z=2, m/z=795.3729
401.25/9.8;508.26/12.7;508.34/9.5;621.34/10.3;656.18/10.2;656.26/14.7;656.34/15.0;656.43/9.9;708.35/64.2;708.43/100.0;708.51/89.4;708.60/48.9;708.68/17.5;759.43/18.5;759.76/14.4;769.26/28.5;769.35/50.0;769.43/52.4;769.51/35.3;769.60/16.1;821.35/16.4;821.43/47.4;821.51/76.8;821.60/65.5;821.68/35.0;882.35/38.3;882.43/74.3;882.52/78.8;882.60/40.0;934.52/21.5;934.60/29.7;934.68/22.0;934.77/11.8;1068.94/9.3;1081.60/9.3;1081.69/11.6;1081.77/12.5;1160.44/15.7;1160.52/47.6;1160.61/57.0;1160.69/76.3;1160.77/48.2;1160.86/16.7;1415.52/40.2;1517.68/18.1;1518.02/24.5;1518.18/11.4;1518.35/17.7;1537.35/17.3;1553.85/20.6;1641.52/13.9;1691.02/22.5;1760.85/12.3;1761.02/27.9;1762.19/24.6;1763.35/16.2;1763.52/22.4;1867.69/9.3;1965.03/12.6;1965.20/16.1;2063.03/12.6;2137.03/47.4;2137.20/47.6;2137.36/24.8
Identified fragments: 656.34 [b5] | 708.43 [y6] | 769.43 [b6] | 821.51 [y7] | 882.52 [b7] | 934.60 [y8] | 1081.77 [y9]
Plausible peptides:
1) DYDDFIIPDSVYK [90%]
Calculated monoisotopic mass: 1588.7297 Da | Intensity explained: 19% | Backbone bonds with an ion: 4 of 12 | Protein match: Transketolase (tkt, A0AAE2EHI4) | Peptide ends: one end was not made by the enzyme | Order not fixed by the main ion series: D1-D4, P8-K13

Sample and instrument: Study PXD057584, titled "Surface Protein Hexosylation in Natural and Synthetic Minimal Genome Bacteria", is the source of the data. Species listed for the study: Mycoplasmoides genitalium G37 and Mycoplasma mycoides subsp. capri str. GM12. Sample details: strain: JCVI-Syn3A; material: membrane-enriched cell fraction; genotype: synthetic minimal genome; medium: SP4 medium with 3 mg/mL maltose; time: stationary phase; extract: trypsin/Lys-C digest, C18 cleanup. Enzymatic digestion was performed using trypsin. MS/MS acquired on LTQ Orbitrap Velos Pro. Fragments were measured at unit resolution, so match them within 0.5 m/z.